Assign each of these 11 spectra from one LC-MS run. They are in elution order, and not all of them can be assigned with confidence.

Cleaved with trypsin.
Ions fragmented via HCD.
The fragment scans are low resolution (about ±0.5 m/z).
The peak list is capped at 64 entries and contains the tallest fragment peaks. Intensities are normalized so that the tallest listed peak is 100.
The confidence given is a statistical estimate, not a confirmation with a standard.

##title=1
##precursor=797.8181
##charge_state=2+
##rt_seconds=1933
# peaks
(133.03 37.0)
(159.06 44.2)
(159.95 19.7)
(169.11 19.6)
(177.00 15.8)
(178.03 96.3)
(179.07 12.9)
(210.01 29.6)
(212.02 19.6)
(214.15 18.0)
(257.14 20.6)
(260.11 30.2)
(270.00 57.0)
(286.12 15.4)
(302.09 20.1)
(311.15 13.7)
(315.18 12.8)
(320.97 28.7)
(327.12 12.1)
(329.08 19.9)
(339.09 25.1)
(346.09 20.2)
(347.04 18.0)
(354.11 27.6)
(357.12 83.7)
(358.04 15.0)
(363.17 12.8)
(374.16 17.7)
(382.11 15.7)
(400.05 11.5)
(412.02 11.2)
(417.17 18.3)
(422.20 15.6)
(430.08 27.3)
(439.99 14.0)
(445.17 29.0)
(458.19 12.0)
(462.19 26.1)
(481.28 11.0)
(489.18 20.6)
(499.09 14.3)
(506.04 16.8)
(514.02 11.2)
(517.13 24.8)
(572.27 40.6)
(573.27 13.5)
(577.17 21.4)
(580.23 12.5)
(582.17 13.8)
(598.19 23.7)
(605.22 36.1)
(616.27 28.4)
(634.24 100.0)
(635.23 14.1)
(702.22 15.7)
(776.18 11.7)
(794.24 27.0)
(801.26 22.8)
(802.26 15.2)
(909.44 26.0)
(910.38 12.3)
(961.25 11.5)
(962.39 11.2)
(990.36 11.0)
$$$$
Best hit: VGGAC(cam)C(cam)PVC(cam)PGDSTGT, 0.90
Ion assignments: y(7) 634.24, y(2)-H2O 159.06, b(6) 605.22, b(5) 445.17, y(7)-H2O 616.27, y(8) 794.24, y(5)-H2O 462.19, b(8) 801.26, a(6) 577.17, a(4) 257.14, a(5) 417.17, b(3) 214.15, y(2) 177.00, b(7) 702.22, b(8) M+1 802.26, y(7) M+1 635.23, b(9) 961.25, y(10) 990.36

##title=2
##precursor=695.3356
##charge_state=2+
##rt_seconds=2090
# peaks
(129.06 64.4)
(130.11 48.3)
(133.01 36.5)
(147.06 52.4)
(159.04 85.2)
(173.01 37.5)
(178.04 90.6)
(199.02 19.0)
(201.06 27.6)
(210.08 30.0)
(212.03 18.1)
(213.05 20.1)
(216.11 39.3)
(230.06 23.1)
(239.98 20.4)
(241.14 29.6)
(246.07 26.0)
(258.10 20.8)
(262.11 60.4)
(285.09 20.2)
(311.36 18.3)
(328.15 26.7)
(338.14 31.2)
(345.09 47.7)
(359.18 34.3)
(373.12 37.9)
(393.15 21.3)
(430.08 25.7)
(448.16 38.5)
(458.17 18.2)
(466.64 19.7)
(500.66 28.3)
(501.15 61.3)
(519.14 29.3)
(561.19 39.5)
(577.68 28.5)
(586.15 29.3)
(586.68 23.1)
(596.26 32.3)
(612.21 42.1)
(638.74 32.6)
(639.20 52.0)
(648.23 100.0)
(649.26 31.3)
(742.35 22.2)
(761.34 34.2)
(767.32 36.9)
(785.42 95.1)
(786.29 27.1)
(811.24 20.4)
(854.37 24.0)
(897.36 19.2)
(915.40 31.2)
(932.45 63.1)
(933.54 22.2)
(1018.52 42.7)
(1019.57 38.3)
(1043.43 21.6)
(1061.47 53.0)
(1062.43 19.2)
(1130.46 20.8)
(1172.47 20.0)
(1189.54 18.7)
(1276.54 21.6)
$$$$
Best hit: LSQEFHSLE(cam)DK, 0.70
Ion assignments: y(5) 648.23, y(6) 785.42, y(1)-H2O 129.06, y(7) 932.45, y(2) 262.11, y(8) 1061.47, y(1) 147.06, y(4) 561.19, y(3) 448.16, a(2) 173.01, y(10)^2+ 638.74, y(5) M+1 649.26, b(2) 201.06, y(6) M+1 786.29, y(3)-H2O or a(4) 430.08, y(7) M+1 933.54, b(6) 742.35, y(8)-H2O 1043.43, y(10) 1276.54, y(6)^2+ 393.15, b(7)-H2O 811.24, y(9)-NH3 1172.47, y(7)^2+ 466.64, y(8) M+1 1062.43, y(9) 1189.54, b(4) 458.17

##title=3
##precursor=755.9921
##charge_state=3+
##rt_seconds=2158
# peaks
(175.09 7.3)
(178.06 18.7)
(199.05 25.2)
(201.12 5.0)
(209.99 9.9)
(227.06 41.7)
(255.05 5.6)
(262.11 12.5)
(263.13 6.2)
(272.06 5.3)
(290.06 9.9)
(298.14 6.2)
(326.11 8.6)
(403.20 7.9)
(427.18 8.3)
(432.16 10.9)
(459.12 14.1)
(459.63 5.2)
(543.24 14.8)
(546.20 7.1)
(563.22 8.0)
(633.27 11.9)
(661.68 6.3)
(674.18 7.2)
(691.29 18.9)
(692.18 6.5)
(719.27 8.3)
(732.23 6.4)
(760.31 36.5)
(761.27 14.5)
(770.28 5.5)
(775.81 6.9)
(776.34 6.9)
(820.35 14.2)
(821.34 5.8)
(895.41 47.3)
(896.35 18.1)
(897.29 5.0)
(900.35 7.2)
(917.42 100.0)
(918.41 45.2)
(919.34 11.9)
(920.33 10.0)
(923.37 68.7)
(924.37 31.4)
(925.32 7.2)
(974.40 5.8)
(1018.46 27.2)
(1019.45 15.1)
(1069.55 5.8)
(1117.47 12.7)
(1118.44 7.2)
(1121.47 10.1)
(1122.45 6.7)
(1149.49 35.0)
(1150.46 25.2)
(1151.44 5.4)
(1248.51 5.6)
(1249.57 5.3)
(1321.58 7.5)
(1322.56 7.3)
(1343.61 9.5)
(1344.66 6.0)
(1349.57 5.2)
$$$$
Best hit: DRVD(cam)C(cam)GYPEVTPEQC(cam)NNR, 0.55; or (cam)-DRVDC(cam)GYPEVTPEQC(cam)NNR, 0.10; or D(cam)RVDC(cam)GYPEVTPEQC(cam)NNR, 0.05
These differ only in where the modification sits.
Ion assignments, taking the likeliest candidate: y(7) 917.42, b(7) 923.37, a(7) 895.41, y(7) M+1 918.41, b(6) 760.31, b(9) 1149.49, b(7) M+1 924.37, y(8) 1018.46, b(9) M+1 1150.46, y(5) 691.29, y(8) M+1 1019.45, b(4) 543.24, b(6) M+1 761.27, y(6) 820.35, y(7)^2+ 459.12, y(9) 1117.47, a(9) 1121.47, y(11) 1343.61, y(4) 563.22, y(3) 403.20, y(1) 175.09, y(5)-NH3 674.18, y(9) M+1 1118.44, y(7)-NH3 900.35, y(4)-NH3 546.20, y(5) M+1 692.18, y(11) M+1 1344.66, y(6) M+1 821.34, b(2)-NH3 255.05, b(10) 1248.51, b(10) M+1 1249.57, b(11) 1349.57

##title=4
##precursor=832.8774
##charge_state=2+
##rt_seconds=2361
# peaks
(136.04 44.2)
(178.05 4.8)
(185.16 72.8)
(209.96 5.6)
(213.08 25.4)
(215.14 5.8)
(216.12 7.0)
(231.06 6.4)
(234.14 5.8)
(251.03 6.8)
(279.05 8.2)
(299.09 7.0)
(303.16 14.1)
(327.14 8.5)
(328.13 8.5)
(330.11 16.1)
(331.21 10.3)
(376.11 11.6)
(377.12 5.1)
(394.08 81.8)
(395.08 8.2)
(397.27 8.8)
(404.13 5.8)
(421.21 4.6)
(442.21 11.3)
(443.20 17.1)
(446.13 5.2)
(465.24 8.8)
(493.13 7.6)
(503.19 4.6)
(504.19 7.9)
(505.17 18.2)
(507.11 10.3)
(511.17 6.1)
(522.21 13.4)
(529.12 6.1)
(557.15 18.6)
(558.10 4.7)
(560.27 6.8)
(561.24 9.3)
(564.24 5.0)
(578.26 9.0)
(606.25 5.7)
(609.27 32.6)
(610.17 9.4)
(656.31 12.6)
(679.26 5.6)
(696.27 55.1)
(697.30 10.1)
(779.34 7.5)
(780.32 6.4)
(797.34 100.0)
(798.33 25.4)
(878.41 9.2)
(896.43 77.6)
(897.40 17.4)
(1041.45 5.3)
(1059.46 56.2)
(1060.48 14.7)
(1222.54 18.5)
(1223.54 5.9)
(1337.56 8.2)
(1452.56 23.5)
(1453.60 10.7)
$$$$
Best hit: LVDDYYVTSSQC(cam)SK, 0.99
Ion assignments: y(7) 797.34, y(3) 394.08, y(8) 896.43, a(2) 185.16, y(9) 1059.46, y(6) 696.27, immonium Y 136.04, y(5) 609.27, b(2) 213.08, y(7) M+1 798.33, y(12) 1452.56, y(10) 1222.54, y(4)-NH3 505.17, y(8) M+1 897.40, b(4) 443.20, y(9) M+1 1060.48, y(4) 522.21, y(3)-H2O 376.11, y(12) M+1 1453.60, y(6) M+1 697.30, y(5) M+1 610.17, y(8)-H2O 878.41, a(5) 578.26, b(3) 328.13, y(11) 1337.56, y(3) M+1 395.08, y(4)-H2O 504.19, y(7)-H2O 779.34, y(2)-H2O 216.12, y(10) M+1 1223.54, y(2) 234.14, b(5) 606.25, y(6)-NH3 679.26, y(9)-H2O 1041.45

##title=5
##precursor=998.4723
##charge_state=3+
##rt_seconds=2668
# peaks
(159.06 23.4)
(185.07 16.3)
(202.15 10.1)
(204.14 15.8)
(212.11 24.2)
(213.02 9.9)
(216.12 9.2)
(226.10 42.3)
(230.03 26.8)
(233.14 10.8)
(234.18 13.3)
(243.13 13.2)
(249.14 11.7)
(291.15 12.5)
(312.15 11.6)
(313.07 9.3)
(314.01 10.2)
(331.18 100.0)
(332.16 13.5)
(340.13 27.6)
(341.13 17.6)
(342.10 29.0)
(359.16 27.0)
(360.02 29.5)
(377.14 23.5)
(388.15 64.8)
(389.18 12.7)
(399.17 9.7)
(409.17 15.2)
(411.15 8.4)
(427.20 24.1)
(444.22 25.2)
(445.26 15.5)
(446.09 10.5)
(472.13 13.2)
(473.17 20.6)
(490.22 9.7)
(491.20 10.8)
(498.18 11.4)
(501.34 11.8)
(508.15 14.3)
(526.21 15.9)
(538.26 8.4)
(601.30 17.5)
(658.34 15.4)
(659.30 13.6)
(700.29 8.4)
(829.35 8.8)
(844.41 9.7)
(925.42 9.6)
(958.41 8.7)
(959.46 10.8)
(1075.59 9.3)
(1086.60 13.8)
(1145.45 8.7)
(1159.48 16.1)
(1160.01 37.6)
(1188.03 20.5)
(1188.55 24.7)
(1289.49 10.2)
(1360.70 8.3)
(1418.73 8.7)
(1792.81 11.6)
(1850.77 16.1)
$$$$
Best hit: QTFLEPQNSVSSEE(cam)TDDNKQNTLPSK, 0.25; or QTFLEPQNSVSSE(cam)ETDDNKQNTLPSK, 0.20; or QTFLE(cam)PQNSVSSEETDDNKQNTLPSK, 0.15; or QTFLEPQNSVSSEETDDNK(cam)QNTLPSK, 0.10
These differ only in where the modification sits.
Ion assignments, taking the likeliest candidate: y(3) 331.18, b(3)-NH3 360.02, b(3)-H2O 359.16, b(2) 230.03, y(4) 444.22, y(21)^2+ 1188.55, b(2)-H2O 212.11, y(4)-NH3 427.20, b(3) 377.14, b(4)-NH3 473.17, b(5)-H2O 601.30, y(2) 234.18, b(4)-H2O 472.13, a(2) 202.15, b(7) 844.41, b(4) 490.22, y(16)^2+ or b(16)^2+ 925.42, y(19)^2+ 1075.59, y(2)-H2O 216.12, b(8) 958.41, y(12) 1360.70

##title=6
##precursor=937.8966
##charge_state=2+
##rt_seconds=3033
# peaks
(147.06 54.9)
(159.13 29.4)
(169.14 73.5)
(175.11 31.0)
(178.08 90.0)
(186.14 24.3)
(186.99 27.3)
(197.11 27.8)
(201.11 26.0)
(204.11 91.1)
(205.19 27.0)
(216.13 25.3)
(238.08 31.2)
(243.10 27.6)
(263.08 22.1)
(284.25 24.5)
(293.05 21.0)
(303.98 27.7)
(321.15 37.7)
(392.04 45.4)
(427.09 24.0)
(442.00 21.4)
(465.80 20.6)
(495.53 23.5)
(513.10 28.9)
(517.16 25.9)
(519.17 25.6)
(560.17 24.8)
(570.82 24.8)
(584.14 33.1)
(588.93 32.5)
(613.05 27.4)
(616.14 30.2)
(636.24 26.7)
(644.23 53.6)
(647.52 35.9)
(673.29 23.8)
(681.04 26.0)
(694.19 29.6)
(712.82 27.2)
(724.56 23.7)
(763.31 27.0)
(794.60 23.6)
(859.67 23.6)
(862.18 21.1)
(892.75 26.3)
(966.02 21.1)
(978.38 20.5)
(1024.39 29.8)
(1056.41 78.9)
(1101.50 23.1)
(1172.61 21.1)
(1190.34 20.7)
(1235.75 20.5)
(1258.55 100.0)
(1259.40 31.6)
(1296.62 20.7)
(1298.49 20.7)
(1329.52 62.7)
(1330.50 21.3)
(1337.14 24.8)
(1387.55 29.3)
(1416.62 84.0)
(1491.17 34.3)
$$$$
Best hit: FDPVSASDTGDFTC(cam)EAR, 0.90
Ion assignments: y(11) 1258.55, y(13) 1416.62, y(9) 1056.41, y(12) 1329.52, y(11) M+1 1259.40, y(1) 175.11, y(5) 636.24, y(4)-H2O 517.16, b(2) 263.08, y(12) M+1 1330.50

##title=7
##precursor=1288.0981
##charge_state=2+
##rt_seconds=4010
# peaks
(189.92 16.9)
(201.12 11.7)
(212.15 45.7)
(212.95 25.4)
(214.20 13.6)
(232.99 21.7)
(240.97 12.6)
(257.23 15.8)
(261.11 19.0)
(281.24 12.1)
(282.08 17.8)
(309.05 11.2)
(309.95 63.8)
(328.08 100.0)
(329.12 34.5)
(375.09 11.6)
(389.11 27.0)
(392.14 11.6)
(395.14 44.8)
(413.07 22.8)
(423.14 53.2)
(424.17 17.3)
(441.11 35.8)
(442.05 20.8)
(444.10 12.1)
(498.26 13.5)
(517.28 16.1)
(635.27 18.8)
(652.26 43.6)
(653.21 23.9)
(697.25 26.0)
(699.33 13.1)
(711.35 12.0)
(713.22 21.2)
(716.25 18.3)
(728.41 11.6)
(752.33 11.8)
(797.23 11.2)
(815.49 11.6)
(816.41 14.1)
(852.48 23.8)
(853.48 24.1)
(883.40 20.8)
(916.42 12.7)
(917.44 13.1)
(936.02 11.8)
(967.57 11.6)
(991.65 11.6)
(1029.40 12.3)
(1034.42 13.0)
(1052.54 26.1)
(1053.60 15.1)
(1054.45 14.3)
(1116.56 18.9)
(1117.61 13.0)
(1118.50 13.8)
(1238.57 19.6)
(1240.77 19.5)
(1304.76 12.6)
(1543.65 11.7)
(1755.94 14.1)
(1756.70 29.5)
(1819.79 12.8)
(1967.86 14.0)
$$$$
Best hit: VDHGMIQE(cam)KQNSYAYGQSATYK, 0.25
Ion assignments: y(2) 309.95, y(6) 697.25, y(11) 1238.57, b(6)-H2O 635.27, y(8) 917.44, b(8) 967.57

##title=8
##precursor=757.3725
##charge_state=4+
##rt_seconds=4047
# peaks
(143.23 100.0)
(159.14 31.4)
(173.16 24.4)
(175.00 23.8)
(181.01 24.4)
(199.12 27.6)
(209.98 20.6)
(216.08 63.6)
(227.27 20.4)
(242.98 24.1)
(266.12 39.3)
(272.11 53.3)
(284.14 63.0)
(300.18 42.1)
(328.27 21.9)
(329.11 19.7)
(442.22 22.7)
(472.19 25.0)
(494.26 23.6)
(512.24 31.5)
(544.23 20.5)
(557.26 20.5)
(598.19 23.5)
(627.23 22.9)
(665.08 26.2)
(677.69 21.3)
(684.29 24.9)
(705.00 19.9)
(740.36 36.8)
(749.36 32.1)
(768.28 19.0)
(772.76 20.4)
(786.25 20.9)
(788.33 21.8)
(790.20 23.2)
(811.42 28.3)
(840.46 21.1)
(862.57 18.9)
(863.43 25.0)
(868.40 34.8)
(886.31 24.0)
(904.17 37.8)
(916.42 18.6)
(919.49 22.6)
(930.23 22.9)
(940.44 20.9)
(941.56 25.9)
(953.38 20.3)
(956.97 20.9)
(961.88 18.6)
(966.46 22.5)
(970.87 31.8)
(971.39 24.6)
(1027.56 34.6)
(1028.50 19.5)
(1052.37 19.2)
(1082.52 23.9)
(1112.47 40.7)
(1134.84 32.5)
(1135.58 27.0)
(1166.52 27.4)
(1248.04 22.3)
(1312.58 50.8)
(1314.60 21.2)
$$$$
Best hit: (cam)-IESQENSKLSQEFHSLEDKLDLDHK, 0.35; or IE(cam)SQENSKLSQEFHSLEDKLDLDHK, 0.25; or IESQENSK(cam)LSQEFHSLEDKLDLDHK, 0.05
These differ only in where the modification sits.
Ion assignments, taking the likeliest candidate: y(2) 284.14, a(2) 272.11, y(11) 1312.58, b(2) 300.18, y(9) 1112.47, y(2)-H2O 266.12, y(6) 740.36, y(7) 868.40, y(17)^2+ 1027.56, y(16)^2+ 970.87, y(4) 512.24, y(14)^2+ 863.43, y(18)-H2O^2+ 1082.52, y(4)-H2O 494.26, y(5) 627.23, y(8)-NH3 966.46, b(22)^2+ 1314.60, b(9)^2+ 544.23

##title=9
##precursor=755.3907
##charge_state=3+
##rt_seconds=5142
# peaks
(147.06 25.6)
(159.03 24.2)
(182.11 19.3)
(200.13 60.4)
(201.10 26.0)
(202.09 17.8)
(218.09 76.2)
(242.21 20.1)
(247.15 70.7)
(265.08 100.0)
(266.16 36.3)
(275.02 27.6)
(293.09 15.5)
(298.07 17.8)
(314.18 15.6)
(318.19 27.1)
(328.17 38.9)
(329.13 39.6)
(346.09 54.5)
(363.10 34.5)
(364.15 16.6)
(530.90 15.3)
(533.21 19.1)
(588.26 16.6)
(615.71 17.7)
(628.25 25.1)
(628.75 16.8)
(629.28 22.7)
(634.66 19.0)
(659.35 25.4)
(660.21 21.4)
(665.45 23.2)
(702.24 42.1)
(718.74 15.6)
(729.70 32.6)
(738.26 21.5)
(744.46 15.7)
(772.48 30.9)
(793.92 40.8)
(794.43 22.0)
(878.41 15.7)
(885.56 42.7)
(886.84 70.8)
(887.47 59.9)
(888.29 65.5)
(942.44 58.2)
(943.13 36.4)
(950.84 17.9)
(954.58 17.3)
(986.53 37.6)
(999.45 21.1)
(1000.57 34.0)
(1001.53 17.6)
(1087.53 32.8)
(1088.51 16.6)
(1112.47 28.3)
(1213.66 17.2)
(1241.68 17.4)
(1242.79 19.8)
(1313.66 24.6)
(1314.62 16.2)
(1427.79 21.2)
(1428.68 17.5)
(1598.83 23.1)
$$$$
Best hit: EYAQWEEATRN(deam)LLSLLQAK, 0.95
Ion assignments: a(2) 265.08, y(2) 218.09, y(15)^2+ 886.84, y(2)-H2O 200.13, y(3) 346.09, y(8) 885.56, y(14)^2+ 793.92, y(3)-NH3 329.13, y(3)-H2O 328.17, y(17)^2+ 986.53, y(9) 1000.57, y(13)^2+ 729.70, y(7) 772.48, b(2)-H2O 275.02, y(1) 147.06, y(6) 659.35, immonium W 159.03, b(12)-NH3^2+ or b(12)-H2O^2+ 738.26, y(16)^3+ 634.66, y(16)^2+ or b(16)-H2O^2+ 950.84, y(9) M+1 1001.53, y(15)-NH3^2+ or y(15)-H2O^2+ 878.41, b(2) 293.09

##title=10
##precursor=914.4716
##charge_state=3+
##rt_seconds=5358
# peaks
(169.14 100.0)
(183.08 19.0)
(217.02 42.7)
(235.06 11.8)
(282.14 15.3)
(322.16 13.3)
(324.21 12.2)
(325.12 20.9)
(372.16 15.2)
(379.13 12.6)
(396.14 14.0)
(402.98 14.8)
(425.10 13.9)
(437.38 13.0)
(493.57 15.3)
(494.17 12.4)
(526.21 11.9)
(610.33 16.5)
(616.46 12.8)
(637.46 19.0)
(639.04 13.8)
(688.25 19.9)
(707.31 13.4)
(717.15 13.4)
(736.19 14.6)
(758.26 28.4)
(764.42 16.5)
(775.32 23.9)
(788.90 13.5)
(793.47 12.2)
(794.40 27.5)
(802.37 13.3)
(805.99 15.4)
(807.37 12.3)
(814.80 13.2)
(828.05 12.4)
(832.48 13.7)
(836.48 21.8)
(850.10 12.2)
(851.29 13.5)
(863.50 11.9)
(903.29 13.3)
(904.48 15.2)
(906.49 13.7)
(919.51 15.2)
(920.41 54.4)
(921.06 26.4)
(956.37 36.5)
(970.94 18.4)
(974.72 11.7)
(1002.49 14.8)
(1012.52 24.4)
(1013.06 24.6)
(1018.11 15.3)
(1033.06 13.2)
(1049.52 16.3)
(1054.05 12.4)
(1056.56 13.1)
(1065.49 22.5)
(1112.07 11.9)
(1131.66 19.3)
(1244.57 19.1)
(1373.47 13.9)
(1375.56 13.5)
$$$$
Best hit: APLPNLEALHQVEIELSEHALTTDT, 0.99
Ion assignments: b(2) 169.14, y(2)-H2O 217.02, y(9)-H2O 956.37, y(7) 758.26, b(3) 282.14, b(9) 919.51, b(10) 1056.56, y(4) 437.38, b(4) 379.13, b(15)^2+ 828.05, y(2) 235.06

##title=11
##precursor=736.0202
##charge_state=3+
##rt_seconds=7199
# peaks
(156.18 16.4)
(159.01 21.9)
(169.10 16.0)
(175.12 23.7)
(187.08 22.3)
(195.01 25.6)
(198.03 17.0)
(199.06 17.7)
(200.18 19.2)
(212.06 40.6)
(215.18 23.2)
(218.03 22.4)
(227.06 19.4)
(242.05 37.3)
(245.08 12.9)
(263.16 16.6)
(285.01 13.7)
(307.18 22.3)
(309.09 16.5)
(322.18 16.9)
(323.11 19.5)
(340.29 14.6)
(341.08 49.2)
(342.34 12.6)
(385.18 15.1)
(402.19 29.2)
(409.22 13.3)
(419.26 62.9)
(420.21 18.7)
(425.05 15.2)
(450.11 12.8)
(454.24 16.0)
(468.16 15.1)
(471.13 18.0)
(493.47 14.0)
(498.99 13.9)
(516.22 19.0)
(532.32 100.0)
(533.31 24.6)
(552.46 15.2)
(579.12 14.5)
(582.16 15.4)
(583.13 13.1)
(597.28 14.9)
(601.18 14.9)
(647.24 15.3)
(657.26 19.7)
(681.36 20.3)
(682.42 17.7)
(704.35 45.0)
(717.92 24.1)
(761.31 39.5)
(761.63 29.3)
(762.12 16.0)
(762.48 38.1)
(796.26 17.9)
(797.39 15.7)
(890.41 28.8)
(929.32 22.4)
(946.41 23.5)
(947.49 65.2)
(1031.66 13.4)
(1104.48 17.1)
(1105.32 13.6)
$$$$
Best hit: NPELQVDFGTGTGEGGDIPFR, 0.85
Ion assignments: y(4) 532.32, y(9) 947.49, y(3) 419.26, b(3) 341.08, y(6) 704.35, b(2) 212.06, y(7) 761.31, y(3)-NH3 402.19, y(8) 890.41, y(4) M+1 533.31, y(1) 175.12, b(6) 681.36, b(3)-H2O 323.11, y(3) M+1 420.21, y(2) 322.18, b(4) 454.24, y(5) 647.24